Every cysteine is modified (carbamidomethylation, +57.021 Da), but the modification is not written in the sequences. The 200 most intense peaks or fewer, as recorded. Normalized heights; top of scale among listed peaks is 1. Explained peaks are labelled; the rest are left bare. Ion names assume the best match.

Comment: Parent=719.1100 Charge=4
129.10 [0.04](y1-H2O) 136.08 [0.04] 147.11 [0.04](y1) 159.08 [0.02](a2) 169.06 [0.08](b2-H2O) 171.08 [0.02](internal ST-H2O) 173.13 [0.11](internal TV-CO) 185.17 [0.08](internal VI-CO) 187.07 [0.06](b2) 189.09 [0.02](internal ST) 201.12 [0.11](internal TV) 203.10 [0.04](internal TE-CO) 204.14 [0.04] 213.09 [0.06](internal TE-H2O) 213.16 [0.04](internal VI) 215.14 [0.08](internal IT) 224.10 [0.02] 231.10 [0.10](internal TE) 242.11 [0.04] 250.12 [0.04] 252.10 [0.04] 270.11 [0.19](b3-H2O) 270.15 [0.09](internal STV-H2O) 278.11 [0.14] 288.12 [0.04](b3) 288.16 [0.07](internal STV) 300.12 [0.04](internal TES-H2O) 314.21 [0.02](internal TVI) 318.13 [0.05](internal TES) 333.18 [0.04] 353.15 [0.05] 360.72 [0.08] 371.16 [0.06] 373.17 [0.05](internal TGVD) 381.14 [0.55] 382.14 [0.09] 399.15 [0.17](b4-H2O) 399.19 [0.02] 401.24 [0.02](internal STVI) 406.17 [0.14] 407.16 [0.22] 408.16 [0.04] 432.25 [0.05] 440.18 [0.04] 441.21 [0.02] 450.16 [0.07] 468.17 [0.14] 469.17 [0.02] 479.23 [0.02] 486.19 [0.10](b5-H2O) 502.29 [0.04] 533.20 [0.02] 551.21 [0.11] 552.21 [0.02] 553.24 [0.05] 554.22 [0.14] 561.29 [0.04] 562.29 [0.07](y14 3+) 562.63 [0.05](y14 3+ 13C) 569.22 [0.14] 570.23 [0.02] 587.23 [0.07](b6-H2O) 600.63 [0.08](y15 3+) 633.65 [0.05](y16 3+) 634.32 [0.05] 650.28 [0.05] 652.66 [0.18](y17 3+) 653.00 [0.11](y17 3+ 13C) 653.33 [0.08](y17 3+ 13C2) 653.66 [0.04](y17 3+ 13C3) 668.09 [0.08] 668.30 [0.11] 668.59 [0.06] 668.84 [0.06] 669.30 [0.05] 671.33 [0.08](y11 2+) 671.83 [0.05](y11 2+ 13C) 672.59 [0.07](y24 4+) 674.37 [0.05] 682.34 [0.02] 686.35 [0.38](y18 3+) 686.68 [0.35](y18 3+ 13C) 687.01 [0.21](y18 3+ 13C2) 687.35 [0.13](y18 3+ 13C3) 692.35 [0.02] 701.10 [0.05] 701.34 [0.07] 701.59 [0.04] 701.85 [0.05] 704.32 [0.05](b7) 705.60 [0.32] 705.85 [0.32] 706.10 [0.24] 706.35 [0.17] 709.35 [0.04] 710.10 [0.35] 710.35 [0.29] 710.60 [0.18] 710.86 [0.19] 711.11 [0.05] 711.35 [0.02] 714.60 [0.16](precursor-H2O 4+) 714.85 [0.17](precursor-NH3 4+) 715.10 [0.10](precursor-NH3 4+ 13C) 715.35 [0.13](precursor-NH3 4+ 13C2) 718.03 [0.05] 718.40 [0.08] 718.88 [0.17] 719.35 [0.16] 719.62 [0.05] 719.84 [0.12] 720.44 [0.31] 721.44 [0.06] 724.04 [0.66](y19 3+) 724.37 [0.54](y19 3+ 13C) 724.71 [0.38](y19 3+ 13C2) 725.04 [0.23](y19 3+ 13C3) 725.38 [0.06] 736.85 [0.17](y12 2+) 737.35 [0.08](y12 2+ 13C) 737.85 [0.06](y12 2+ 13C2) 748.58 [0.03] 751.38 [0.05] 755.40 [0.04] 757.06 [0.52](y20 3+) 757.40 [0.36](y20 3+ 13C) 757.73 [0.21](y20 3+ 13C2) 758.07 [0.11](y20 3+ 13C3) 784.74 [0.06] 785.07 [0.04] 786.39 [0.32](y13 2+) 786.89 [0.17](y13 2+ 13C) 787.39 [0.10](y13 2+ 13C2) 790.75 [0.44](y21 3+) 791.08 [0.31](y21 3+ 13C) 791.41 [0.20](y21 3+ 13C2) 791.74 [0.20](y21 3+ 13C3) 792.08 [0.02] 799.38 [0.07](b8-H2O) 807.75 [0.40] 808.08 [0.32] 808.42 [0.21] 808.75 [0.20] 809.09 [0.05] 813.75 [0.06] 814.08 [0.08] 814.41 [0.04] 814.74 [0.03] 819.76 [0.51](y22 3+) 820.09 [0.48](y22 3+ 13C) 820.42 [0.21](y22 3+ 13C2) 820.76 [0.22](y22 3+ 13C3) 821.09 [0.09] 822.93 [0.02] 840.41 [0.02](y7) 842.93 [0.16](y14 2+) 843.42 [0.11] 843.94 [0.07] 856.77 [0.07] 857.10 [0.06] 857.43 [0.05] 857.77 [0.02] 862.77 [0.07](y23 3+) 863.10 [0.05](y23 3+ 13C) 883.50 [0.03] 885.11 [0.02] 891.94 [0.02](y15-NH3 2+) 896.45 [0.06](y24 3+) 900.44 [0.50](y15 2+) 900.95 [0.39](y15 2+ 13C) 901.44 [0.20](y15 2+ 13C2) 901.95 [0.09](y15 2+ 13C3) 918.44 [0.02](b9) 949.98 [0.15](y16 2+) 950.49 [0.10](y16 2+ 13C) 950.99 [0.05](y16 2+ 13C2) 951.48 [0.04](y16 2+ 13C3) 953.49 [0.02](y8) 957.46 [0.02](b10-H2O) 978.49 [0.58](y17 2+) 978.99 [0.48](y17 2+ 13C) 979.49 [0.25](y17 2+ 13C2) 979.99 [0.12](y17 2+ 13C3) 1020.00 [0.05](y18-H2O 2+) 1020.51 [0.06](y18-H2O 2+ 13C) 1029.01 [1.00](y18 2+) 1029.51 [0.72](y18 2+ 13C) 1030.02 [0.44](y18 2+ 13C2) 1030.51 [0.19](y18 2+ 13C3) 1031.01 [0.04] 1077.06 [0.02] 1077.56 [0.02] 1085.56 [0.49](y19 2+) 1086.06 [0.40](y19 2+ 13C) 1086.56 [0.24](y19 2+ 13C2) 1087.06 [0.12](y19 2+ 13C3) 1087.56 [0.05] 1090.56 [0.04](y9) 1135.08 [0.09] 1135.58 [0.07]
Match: EGTESTVITGVDIVMNHHLQETSFTK
Probability: 99%
Modifications: none; Formula: C123H197N33O44S; Monoisotopic mass: 2872.3913 Da; Backbone bonds with an ion: 18 of 25; Precursor neutral mass: 2872.411 Da

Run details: Sample organism: Homo sapiens. The fragmentation method was HCD.